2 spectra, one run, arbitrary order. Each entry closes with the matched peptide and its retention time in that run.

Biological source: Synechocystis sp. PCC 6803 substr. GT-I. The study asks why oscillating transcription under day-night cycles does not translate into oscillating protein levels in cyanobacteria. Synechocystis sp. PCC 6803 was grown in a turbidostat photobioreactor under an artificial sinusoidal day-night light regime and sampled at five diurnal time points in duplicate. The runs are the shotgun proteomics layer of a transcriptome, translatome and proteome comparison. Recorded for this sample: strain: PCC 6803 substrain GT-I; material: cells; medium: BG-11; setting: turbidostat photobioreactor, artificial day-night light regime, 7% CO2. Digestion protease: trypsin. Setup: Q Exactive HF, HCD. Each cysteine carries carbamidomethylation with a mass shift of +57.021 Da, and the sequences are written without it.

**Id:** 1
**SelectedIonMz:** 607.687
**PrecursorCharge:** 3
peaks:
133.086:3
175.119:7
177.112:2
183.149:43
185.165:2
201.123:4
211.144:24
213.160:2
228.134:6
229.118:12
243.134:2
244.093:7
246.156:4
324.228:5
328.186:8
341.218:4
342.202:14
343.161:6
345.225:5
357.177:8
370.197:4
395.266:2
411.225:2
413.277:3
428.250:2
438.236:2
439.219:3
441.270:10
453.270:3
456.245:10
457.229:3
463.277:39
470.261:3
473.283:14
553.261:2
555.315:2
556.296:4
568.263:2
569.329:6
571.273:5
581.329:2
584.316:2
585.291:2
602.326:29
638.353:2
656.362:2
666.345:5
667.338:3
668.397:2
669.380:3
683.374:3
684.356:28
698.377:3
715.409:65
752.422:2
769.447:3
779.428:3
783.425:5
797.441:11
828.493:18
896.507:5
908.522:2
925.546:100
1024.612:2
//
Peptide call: IN[+0.9840]LVQDLVPILEQVAR (prob. 0.98)
Peak identities: 175.119: y1+, 183.149: internal PI-CO, 185.165: internal LV-CO, 201.123: a2+, 211.144: internal PI, 213.160: internal LV, 228.134: internal VQ, 229.118: b2+, 243.134: internal LE, 244.093: internal QD, 246.156: y2+, 324.228: internal PIL, 328.186: internal N[+0.9840]LV, 341.218: internal LVQ, 342.202: b3+, 343.161: internal VQD, 345.225: y3+, 357.177: internal QDL, 413.277: a4+, 441.270: b4+, 453.270: internal PILE, 456.245: internal N[+0.9840]LVQ, 463.277: y8++, 470.261: internal LEQV, 473.283: y4+, 569.329: b5+, 581.329: internal PILEQ, 584.316: y5-H2O+, 602.326: y5+, 656.362: a6+, 666.345: b6-H2O+, 684.356: b6+, 698.377: y6-NH3+, 715.409: y6+, 769.447: a7+, 779.428: b7-H2O+, 797.441: b7+, 828.493: y7+, 896.507: b8+, 908.522: y8-NH3+, 925.546: y8+, 1024.612: y9+
Retention time: 78.5 min

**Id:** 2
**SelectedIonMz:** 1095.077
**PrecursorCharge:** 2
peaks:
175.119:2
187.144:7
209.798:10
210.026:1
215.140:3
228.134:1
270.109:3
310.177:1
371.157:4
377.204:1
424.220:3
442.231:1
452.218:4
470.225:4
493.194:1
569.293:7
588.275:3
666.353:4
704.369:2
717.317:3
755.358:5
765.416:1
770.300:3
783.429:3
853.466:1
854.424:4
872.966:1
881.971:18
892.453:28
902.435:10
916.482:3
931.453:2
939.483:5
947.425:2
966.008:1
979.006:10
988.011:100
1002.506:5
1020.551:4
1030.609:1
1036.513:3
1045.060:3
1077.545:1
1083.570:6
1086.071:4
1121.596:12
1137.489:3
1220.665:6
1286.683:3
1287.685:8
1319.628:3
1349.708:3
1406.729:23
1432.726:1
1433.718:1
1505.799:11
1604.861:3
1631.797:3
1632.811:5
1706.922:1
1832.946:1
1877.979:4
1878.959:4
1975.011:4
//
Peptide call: TLPN[+0.9840]GTVVGEVTKPETINYR (prob. 0.99)
Peak identities: 175.119: y1+, 187.144: a2+, 215.140: b2+, 228.134: internal IN, 270.109: internal PN[+0.9840]G, 371.157: internal PN[+0.9840]GT, 470.225: internal PN[+0.9840]GTV, 569.293: internal PN[+0.9840]GTVV, 666.353: y5+, 765.416: b8-H2O+, 783.429: b8+, 853.466: y15++, 872.966: y16-H2O++, 881.971: y16++, 892.453: y7+, 939.483: y17++, 979.006: y18-H2O++, 988.011: y18++, 1020.551: y8+, 1086.071: parent-H2O++, 1121.596: y9+, 1220.665: y10+, 1349.708: y11+, 1406.729: y12+, 1505.799: y13+, 1604.861: y14+, 1877.979: y17+, 1975.011: y18+
Retention time: 42.3 min